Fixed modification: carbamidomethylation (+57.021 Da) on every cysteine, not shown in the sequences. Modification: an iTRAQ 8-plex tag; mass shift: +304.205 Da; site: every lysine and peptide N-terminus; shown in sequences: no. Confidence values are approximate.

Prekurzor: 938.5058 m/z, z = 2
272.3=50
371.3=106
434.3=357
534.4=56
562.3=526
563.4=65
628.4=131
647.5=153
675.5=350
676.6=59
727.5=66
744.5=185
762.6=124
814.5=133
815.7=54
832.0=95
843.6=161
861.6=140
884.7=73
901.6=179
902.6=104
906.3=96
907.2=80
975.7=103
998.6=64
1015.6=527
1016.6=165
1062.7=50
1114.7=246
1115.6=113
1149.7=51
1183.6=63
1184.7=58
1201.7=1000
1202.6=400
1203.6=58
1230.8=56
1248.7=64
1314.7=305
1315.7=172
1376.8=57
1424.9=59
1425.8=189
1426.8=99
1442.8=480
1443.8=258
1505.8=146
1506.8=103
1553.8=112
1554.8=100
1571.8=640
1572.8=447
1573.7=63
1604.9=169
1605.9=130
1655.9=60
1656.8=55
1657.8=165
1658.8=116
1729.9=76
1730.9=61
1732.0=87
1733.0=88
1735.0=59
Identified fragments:
| m/z | ion |
|---|---|
| 272.3 | y2 +PR |
| 371.3 | y3 +V |
| 628.4 | y5 +QE |
| 727.5 | y6 +V |
| 814.5 | y7 +S |
| 901.6 | y8 +S |
| 1015.6 | y9 +N |
| 1114.7 | y10 +V |
| 1201.7 | y11 +S |
| 1314.7 | y12 +I |
| 1442.8 | y13 +Q |
| 434.3 | b1 +E |
| 562.3 | b2 +Q |
| 675.5 | b3 +I |
| 762.6 | b4 +S |
| 861.6 | b5 +V |
| 975.7 | b6 +N |
| 1062.7 | b7 +S |
| 1149.7 | b8 +S |
| 1248.7 | b9 +V |
| 1376.8 | b10 +Q |
| 1505.8 | b11 +E |
| 1604.9 | b12 +V |
| 998.6 | y9-17 |
| 1183.6 | y11-18 |
| 1424.9 | y13-18 |
| 1425.8 | y13-17 |
| 744.5 | b4-18 |
| 843.6 | b5-18 |
| 1230.8 | b9-18 |
| 534.4 | a2 |
| 647.5 | a3 |
| 563.4 | b2 iso1 |
| 676.6 | b3 iso1 |
| 815.7 | y7 iso1 |
| 902.6 | y8 iso1 |
| 1016.6 | y9 iso1 |
| 1115.6 | y10 iso1 |
| 1202.6 | y11 iso1 |
| 1315.7 | y12 iso1 |
| 1426.8 | y13-17 iso1 |
| 1443.8 | y13 iso1 |
| 1506.8 | b11 iso1 |
| 1605.9 | b12 iso1 |
First choice: EQISVNSSVQEVPR
Confidence: confident
Chemical formula: C72[13C]7H134N23[15N]O28
Calculated monoisotopic mass: 1875.0005 Da
Precursor error: -1.8 ppm
Intensity explained: 76%
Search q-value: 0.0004

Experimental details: The sample analysed here came from Rattus rattus. The sample: material: INS-1E insulinoma cells; strain: INS-1E. Proteolytic enzyme: trypsin. Measured on LTQ Orbitrap Velos (CID). MS2 resolution: low (0.5 m/z tolerance).